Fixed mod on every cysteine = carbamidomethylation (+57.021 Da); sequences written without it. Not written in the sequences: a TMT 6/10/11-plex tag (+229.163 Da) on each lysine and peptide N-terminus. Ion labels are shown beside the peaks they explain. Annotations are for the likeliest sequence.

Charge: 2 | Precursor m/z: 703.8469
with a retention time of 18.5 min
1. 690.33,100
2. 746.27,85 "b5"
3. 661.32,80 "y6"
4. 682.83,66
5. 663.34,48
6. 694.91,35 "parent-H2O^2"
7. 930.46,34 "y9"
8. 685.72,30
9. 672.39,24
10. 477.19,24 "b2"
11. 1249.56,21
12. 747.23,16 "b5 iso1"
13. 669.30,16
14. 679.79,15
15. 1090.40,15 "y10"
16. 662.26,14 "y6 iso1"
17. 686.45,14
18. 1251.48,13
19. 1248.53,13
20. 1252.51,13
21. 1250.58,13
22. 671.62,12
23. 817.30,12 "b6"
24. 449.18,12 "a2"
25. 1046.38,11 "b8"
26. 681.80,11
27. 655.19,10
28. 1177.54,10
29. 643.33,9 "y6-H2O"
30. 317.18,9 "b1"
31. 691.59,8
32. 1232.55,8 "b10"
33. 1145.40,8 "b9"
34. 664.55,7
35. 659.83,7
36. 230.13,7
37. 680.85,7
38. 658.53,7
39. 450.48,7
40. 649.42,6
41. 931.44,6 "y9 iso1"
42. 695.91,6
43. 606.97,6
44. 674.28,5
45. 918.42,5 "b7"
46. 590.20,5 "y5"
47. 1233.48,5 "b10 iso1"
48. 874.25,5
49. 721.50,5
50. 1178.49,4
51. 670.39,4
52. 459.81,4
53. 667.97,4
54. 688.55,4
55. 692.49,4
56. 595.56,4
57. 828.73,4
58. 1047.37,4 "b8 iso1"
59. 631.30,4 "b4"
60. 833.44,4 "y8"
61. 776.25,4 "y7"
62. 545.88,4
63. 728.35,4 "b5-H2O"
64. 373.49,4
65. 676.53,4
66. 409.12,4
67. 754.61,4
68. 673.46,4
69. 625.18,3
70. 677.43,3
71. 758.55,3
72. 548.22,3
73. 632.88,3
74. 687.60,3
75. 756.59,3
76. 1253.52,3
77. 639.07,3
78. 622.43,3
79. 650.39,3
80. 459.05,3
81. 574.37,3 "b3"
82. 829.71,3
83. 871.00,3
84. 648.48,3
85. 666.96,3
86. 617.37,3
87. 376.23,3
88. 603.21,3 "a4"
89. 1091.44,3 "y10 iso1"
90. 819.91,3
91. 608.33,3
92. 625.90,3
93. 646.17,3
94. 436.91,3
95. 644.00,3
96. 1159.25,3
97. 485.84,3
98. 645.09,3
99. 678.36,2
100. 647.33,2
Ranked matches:
- SCPGDATQVSR | confident
Mods: only the fixed ones
Calculated monoisotopic mass: 1405.6823 Da
Intensity explained: 39%
Bond coverage: 10 of 10
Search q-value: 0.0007
Source protein: Hemicentin-1 (Hmcn1, D3YXG0)
Residues: 4851-4861
Taxon: Mus musculus
Observed mass: 1405.679 Da

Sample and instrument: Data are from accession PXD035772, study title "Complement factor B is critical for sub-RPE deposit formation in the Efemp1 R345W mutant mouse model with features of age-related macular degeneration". The origin of the sample is Mus musculus. The digestion used trypsin. Spectra from Orbitrap Fusion Lumos, fragmentation method CID. Fragment m/z values are accurate only to about 0.5.